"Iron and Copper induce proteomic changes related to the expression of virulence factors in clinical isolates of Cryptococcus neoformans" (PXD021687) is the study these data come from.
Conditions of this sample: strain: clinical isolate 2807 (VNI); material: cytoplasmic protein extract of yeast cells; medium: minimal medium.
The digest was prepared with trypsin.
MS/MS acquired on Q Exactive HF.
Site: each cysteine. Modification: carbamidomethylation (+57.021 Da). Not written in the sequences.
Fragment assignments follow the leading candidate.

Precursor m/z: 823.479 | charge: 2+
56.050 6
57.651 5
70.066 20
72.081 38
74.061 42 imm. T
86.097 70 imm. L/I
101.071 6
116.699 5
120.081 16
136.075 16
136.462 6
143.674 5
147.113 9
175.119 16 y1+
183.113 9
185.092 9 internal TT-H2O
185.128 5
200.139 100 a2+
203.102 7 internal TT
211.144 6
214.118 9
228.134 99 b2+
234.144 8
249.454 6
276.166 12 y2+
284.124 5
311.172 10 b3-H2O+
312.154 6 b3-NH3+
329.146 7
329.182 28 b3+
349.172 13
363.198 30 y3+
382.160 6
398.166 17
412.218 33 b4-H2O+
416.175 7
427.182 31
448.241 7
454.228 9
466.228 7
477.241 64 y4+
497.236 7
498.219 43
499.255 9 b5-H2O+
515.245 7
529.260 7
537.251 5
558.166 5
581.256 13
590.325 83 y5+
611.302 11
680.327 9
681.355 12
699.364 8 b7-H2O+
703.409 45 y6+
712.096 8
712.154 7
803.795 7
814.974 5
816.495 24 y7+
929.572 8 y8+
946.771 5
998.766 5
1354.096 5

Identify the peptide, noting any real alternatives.
NLTTSSLLLILNSTR 99%

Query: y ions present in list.
y1, y2, y3, y4, y5, y6, y7 and y8.